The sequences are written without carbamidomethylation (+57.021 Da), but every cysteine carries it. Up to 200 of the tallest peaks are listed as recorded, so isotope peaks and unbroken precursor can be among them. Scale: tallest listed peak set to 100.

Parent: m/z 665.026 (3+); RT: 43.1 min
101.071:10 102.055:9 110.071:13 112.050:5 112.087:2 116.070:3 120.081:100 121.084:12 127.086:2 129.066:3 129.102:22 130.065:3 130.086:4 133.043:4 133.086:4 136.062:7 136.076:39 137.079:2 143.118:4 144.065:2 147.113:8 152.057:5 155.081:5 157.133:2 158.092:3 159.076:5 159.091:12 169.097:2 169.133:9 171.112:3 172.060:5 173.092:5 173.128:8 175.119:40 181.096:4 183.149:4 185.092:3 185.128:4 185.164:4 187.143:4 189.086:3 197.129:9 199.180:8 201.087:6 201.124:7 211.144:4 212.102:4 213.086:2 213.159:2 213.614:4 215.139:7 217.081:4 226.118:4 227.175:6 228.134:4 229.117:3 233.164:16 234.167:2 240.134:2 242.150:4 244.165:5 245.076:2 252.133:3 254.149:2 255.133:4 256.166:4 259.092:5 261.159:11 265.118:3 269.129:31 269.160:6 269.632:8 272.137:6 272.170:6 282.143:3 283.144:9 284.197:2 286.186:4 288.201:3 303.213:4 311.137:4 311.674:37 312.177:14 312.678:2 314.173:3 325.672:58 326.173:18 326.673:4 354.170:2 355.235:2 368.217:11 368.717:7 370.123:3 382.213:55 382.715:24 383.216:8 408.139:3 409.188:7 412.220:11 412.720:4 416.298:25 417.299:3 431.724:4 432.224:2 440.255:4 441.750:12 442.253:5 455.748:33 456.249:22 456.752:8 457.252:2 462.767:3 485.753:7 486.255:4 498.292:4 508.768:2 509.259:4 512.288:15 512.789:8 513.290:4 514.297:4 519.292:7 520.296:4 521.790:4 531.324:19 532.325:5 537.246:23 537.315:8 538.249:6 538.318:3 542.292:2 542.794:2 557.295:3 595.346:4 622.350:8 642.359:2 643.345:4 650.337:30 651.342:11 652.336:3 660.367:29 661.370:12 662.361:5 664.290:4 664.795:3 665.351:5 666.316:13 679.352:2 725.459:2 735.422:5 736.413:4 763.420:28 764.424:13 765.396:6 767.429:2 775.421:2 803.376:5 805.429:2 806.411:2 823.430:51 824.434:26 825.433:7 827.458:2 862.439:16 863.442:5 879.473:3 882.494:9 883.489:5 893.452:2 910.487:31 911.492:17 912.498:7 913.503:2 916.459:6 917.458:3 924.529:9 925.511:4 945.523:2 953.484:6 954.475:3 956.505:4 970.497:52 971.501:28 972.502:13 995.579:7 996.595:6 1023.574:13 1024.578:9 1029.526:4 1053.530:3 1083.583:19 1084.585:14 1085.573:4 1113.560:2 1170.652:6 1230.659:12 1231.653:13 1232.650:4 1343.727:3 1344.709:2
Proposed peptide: DRHQILFLFYEDIKR (confident, 99%)
Mods: none | Calculated monoisotopic mass: 1992.0581 Da | Share of listed intensity explained: 66% | From protein: Sulfotransferase 1C2 (SULT1C2, O00338) | Taxon: Homo sapiens
What each peak is: y1 at 175.119, y2 at 303.213, y3 at 416.298, y4 at 531.324, y5 at 660.367, y6 at 823.430, y6^2+ at 412.220, y7 at 970.497, y7^2+ at 485.753, y8 at 1083.583, y8^2+ at 542.292, y9 at 1230.659, y10 at 1343.727, b2 at 272.137, b4^2+ at 269.129, b5 at 650.337, b5^2+ at 325.672, b6 at 763.420, b6^2+ at 382.213, b7 at 910.487, b7^2+ at 455.748, b8 at 1023.574, b8^2+ at 512.288, y1-NH3 at 158.092, y2-NH3 at 286.186, y5-H2O at 642.359, y5-NH3 at 643.345, y6-NH3 at 806.411, a6 at 735.422, a7 at 882.494, a8 at 995.579, internal IL-CO at 199.180, internal DI-CO at 201.124, internal ED-CO at 217.081, internal IL at 227.175, internal DI at 229.117, internal LF-CO at 233.164, internal QI at 242.150, internal ED at 245.076, internal LF at 261.159, internal FY-CO at 283.144, internal FY at 311.137, internal QIL at 355.235, internal YED at 408.139, internal EDIK at 486.255, imm. Q at 101.071, imm. E at 102.055, imm. H at 110.071, imm. R-NH3 at 112.087, imm. F at 120.081, imm. Y at 136.076, imm. F iso1 at 121.084, imm. Y iso1 at 137.079, internal LF-CO iso1 at 234.167, b4^2+ iso1 at 269.632, b5^2+ iso1 at 326.173, b5^2+ iso2 at 326.673, b6^2+ iso1 at 382.715, b6^2+ iso2 at 383.216, y6^2+ iso1 at 412.720, y3 iso1 at 417.299, b7^2+ iso1 at 456.249, b7^2+ iso2 at 456.752, b7^2+ iso3 at 457.252, b8^2+ iso1 at 512.789, b8^2+ iso2 at 513.290, y4 iso1 at 532.325, y8^2+ iso1 at 542.794, b5 iso1 at 651.342, y5 iso1 at 661.370, b6 iso1 at 764.424, y6 iso1 at 824.434, y6 iso2 at 825.433, a7 iso1 at 883.489, b7 iso1 at 911.492, b7 iso2 at 912.498, b7 iso3 at 913.503, y7 iso1 at 971.501, y7 iso2 at 972.502, b8 iso1 at 1024.578, y8 iso1 at 1084.585, y9 iso1 at 1231.653, y9 iso2 at 1232.650

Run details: Organism of origin: Homo sapiens. Sample details: run type: fraction series; strain: HCCLM3; material: cells; health: hepatocellular carcinoma; method: Q Exactive, data-dependent LC-MS/MS. Dissociation method: HCD.